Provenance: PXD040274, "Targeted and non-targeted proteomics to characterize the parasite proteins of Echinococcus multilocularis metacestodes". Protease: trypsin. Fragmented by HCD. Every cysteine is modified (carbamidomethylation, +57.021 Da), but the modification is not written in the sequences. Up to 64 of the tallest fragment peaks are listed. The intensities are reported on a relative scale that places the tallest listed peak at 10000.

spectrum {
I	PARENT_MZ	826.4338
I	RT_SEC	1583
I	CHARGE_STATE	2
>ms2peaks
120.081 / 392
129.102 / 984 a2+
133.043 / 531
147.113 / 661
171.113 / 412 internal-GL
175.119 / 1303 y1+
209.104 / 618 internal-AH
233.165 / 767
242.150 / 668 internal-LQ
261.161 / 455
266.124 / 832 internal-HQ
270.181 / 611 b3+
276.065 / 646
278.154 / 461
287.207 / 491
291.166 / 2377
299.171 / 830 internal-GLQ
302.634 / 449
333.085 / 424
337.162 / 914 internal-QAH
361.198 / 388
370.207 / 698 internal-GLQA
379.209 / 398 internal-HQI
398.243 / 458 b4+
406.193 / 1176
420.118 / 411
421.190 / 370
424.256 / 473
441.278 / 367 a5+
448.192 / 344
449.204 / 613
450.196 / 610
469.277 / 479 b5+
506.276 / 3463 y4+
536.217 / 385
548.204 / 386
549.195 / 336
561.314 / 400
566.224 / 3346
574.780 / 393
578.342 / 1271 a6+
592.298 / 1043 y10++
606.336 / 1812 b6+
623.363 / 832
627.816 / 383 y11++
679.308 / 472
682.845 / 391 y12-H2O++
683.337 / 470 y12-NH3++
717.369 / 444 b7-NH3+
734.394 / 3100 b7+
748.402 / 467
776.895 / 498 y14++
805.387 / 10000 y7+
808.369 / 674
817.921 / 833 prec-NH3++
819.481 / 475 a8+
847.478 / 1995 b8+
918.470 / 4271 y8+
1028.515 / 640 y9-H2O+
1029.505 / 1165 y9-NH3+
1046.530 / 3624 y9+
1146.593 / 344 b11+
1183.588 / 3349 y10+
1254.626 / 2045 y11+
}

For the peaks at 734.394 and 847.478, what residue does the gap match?
They sit 113.084 apart, and that matches leucine or isoleucine (L/I) (residue mass 113.084).

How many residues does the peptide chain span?
It contains 15 residues.

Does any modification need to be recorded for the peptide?
None.

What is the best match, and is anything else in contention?
VGLQAHQIPSDMVTR
Confidence: 0.99

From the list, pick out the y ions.
y1, y4, y7, y8, y9, y10, y11 and y14.

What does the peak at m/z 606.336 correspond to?
The identity of the m/z 606.336 peak is b6+: the first 6 residues (VGLQAH), charge 1+.

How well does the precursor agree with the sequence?
The error is +1.1 ppm relative to the theoretical m/z of 826.4329.

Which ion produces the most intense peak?
m/z 805.387 corresponds to y7+, i.e. the last 7 residues (PSDMVTR), charge 1+.